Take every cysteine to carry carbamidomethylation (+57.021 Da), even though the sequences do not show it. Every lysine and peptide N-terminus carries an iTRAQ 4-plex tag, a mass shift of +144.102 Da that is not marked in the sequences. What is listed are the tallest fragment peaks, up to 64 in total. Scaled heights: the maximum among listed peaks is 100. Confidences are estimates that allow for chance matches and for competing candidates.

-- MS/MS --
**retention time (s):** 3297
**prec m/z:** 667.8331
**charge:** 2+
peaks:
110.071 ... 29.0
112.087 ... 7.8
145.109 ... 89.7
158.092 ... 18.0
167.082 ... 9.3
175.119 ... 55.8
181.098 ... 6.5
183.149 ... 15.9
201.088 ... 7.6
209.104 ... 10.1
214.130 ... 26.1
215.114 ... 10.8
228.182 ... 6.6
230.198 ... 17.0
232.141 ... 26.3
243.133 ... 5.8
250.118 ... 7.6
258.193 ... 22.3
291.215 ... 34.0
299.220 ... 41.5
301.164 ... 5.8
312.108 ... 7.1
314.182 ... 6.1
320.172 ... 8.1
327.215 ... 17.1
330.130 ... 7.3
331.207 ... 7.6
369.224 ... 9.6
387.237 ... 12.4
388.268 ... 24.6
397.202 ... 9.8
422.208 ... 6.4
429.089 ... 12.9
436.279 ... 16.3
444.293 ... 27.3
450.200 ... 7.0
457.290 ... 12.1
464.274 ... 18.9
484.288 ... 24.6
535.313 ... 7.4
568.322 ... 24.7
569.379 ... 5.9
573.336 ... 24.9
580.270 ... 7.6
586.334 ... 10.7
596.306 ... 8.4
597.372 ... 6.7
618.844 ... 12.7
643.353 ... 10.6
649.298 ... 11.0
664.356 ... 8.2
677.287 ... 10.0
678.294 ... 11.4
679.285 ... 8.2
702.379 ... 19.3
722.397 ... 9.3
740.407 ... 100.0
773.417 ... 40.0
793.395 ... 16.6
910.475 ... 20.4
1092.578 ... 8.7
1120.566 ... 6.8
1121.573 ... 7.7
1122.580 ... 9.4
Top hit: S(ph)LHAEELVGR (secure)
Elemental formula: C51[13C]3H92N16[15N]O20P | Intensity explained: 46% | Bonds covered: 9 of 9 | Source protein: Tuberin (TSC2, P49815) | Residues: 1346-1355 | Measured neutral mass: 1333.652 Da | Residues whose order the peaks leave open: none
Annotation:
* 175.119 = y1
* 232.141 = y2
* 331.207 = y3
* 444.293 = y4
* 573.336 = y5
* 702.379 = y6
* 773.417 = y7
* 910.475 = y8
* 312.108 = b1
* 158.092 = y1-NH3
* 214.130 = y2-H2O
* 215.114 = y2-NH3
* 314.182 = y3-NH3
* 327.215 = b2-H3PO4
* 464.274 = b3-H3PO4
* 535.313 = b4-H3PO4
* 664.356 = b5-H3PO4
* 793.395 = b6-H3PO4
* 618.844 = precursor-H3PO4++
* 330.130 = int(AEE)
* 110.071 = Imm-H
* 112.087 = Imm-R-NH3
* 145.109 = intact tag

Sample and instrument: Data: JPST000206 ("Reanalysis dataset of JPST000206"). The analysed material came from Homo sapiens. Quantitative phosphoproteomics comparing a metastatic clone of the colorectal cancer cell line HCT116 with its non-metastatic parent clone. Sample conditions: strain: HCT116; material: cells; extract: IMAC phosphopeptide enrichment; itraq mix: metastatic clone (116, 117) and non-metastatic parent clone (114, 115). The peptides result from digestion with trypsin. What were the spectra measured on? LTQ Orbitrap Velos.